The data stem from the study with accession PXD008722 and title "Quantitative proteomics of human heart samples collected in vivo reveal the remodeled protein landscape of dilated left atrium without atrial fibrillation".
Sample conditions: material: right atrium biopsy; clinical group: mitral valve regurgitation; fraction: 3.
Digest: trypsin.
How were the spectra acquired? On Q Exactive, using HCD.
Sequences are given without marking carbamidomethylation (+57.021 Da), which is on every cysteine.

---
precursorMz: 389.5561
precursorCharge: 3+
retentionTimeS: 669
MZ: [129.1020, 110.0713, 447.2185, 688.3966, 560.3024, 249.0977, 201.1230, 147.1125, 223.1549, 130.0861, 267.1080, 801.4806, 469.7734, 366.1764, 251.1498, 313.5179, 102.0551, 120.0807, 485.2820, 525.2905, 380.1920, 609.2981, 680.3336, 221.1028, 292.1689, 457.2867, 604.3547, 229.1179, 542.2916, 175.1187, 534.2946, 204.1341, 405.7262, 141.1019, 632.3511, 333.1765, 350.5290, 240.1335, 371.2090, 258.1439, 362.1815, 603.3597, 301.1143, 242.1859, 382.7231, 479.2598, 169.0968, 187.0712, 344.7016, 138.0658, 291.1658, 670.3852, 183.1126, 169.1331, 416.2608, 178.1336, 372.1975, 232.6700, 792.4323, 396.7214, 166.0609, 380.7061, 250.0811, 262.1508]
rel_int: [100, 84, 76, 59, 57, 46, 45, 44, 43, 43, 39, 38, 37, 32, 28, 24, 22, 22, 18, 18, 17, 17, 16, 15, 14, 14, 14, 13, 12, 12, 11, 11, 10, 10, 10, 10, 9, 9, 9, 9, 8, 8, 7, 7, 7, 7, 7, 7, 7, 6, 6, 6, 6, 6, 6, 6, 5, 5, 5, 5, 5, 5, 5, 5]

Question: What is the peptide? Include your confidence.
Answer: VEHIKLGGGEK 99%

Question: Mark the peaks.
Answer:
- 129.1020: y1-H2O
- 110.0713: immonium H
- 447.2185: y5
- 688.3966: y7
- 560.3024: y6
- 249.0977: int EH-H2O
- 201.1230: a2
- 147.1125: y1
- 223.1549: int HI-CO
- 130.0861: y1-NH3
- 267.1080: int EH
- 801.4806: y8
- 469.7734: y9++
- 366.1764: b3
- 251.1498: int HI
- 313.5179: y9+++
- 102.0551: immonium E
- 525.2905: y10-H2O++
- 380.1920: int EHI
- 229.1179: b2
- 542.2916: y6-H2O
- 534.2946: y10++
- 333.1765: y3
- 240.1335: b4++
- 258.1439: y2-H2O
- 362.1815: int EHI-H2O
- 301.1143: int GGGE
- 242.1859: int IK
- 479.2598: b4
- 187.0712: int GE
- 344.7016: y7++
- 670.3852: y7-H2O